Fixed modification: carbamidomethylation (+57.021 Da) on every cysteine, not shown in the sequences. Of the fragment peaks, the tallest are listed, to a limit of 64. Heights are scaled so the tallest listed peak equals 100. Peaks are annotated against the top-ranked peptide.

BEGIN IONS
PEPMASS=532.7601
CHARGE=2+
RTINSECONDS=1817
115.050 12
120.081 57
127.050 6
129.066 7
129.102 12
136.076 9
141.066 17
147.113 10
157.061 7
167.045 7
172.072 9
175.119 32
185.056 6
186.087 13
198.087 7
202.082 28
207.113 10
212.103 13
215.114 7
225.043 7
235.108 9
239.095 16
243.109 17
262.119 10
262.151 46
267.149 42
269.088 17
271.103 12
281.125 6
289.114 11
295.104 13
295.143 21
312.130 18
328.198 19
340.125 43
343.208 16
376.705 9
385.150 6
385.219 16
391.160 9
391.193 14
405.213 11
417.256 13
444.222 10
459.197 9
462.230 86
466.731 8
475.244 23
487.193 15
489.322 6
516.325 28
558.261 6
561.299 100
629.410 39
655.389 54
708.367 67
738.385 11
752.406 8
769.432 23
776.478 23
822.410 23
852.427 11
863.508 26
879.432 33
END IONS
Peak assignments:
- b2, 115.05
- imm(F), 120.08
- internal GA, 129.07
- internal GN, 172.07
- y1, 175.12
- b3, 186.09
- a4, 215.11
- b4, 243.11
- internal NF, 262.12
- y2, 262.15
- b5-NH3, 340.13
- y3, 391.19
- y4-H2O, 444.22
- y4, 462.23
- y9-H2O^2+, 466.73
- b6-NH3, 487.19
- y5, 561.30
- y6, 708.37
- y7, 822.41
- y8, 879.43
Top hit: GGAGNFVAESR [confident, 99%]
Modifications: none
Formula: C44H69N15O16
Precursor mass error: +0.9 ppm
Bond coverage: 9 of 10
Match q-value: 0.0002
Protein: Uncharacterized protein (A0A0F7SU67)
Species: Phaffia rhodozyma
Observed mass: 1063.506 Da

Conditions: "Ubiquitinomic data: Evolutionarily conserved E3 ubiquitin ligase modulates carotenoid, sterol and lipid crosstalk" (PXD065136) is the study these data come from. Material from Phaffia rhodozyma was analysed. Proteins were extracted from 12 h cultures in urea buffer, alkylated with iodoacetamide, digested with trypsin and desalted on C18. K-ε-GG peptides were enriched by antibody. Analysis used nanoLC C18 on a Q Exactive HF-X in positive mode, DDA top20 with HCD. The digesting enzyme was trypsin. The measurements used Q Exactive HF-X as the mass spectrometer and HCD for fragmentation.